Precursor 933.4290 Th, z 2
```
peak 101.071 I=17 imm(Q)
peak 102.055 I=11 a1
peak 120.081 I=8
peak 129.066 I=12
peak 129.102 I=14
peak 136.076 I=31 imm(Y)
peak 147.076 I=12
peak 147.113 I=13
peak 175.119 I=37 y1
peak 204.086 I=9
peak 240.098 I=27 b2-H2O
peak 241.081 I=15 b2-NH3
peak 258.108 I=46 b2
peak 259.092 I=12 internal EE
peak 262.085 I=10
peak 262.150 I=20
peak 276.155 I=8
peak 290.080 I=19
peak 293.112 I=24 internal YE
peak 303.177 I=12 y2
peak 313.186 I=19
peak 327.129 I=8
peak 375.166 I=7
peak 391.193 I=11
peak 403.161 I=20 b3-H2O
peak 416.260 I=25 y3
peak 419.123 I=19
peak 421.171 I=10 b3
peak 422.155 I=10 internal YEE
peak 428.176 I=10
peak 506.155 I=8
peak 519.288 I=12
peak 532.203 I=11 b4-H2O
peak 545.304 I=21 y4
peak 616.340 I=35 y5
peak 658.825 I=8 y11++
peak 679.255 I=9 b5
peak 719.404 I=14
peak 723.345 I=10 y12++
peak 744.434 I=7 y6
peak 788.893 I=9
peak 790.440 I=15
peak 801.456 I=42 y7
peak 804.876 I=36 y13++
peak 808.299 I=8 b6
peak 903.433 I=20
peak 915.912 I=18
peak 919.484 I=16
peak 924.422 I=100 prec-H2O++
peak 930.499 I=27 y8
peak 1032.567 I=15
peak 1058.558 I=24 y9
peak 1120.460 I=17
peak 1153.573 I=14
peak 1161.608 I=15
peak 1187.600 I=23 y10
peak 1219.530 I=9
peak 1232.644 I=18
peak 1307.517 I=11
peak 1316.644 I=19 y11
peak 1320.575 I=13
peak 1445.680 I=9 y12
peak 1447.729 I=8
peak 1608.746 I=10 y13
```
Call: EQYEEEQEGKAELQR (99%)
Modified residues: none
Molecular formula: C77H120N22O32
Calculated monoisotopic mass: 1864.8439 Da
Precursor mass error: -0.2 ppm
Share of listed intensity explained: 62%
Stretches of unproven order: E1-Q2

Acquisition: In terms of species, the sample is from Homo sapiens. The sample: method: strong cation exchange fractionation; extract: strong cation exchange peptide fraction; fraction: SCX fraction 3. Peptides were generated by digestion with trypsin. Peptide fragmentation: HCD.